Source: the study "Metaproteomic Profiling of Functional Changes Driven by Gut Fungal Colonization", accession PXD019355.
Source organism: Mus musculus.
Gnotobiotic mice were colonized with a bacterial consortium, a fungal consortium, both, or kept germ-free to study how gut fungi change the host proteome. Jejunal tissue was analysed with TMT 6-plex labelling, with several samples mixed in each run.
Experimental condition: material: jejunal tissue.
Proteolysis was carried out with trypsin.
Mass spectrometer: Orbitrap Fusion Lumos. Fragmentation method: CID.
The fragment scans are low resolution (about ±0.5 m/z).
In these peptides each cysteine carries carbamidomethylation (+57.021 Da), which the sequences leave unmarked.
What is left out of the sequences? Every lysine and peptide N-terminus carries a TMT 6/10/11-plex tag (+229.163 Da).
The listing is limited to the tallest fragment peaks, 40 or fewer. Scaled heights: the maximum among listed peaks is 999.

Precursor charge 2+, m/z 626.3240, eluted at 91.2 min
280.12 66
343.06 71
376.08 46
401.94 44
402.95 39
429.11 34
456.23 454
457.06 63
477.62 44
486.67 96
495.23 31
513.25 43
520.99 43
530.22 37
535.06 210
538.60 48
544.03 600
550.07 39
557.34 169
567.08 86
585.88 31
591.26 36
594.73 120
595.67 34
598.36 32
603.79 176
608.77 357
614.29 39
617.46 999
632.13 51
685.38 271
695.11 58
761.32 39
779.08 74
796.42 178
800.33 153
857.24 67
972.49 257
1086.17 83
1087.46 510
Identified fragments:
- y_2+, 280.12
- b_1+, 343.06
- b_2+, 456.23
- b_2+ isotope, 457.06
- y_5-NH3+, 550.07
- b_3+, 557.34
- y_5+, 567.08
- precursor-H2O++, 617.46
- b_4+, 685.38
- y_6+, 695.11
- y_7-NH3+, 779.08
- y_7+, 796.42
- b_5+, 800.33
- b_6+, 857.24
- b_7+, 972.49
- b_8+, 1086.17
Candidates, best first:
- IITQDGDNF: 0.99
Modifications: only the fixed ones | Chemical formula: C52[13C]4H87N12[15N]O19 | Precursor mass error: -0.9 ppm | Matched intensity: 53% | Bond coverage: 8 of 8 | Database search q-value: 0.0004 | From protein: Retinol-binding protein 2 (Rbp2, Q08652) | Position in protein: 42-50 | Protein's organism: Mus musculus